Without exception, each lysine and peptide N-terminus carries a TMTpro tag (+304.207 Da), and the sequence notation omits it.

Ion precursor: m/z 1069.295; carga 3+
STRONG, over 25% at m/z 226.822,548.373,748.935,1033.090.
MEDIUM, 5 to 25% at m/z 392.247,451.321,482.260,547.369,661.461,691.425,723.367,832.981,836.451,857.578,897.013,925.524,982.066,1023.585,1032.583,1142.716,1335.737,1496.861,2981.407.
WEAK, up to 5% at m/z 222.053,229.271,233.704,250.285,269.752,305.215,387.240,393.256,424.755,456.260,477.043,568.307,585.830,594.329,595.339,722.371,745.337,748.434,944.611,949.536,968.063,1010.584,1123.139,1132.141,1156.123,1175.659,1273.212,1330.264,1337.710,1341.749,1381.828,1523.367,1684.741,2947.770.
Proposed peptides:
  SMAELLKDPAQGLTPTSPVIPK 99%
Elemental formula: C126[13C]21H248N28[15N]6O41S | Matched intensity: 68% | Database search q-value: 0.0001 | Species: Bdellovibrio bacteriovorus | Neutral mass: 3204.863 Da
Matched peaks: 451.321 (y1 +K), 548.373 (y2 +P), 661.461 (y3 +I), 857.578 (y5 +PV), 944.611 (y6 +S), 1142.716 (y8 +PT), 392.247 (b1 +S), 594.329 (b3 +MA), 723.367 (b4 +E), 836.451 (b5 +L), 949.536 (b6 +L), 1381.828 (b7 +K), 691.425 (b7^2), 1496.861 (b8 +D), 748.935 (b8^2), 832.981 (b10^2 +PA), 897.013 (b11^2 +Q), 925.524 (b12^2 +G), 982.066 (b13^2 +L), 1032.583 (b14^2 +T), 1273.212 (b19^2), 1023.585 (b14-H2O^2), 1123.139 (b16-NH3^2), 482.260 (internal-PTSPV), 568.307 (internal-PAQGLT), 305.215 (whole tag), 1033.090 (b14^2 M+1)

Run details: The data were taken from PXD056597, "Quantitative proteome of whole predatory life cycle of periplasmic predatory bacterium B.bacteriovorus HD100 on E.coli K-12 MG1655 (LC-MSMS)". The sample was sourced from Bdellovibrio bacteriovorus HD100. Digested with trypsin. The experiment used Orbitrap Fusion Lumos as its mass spectrometer.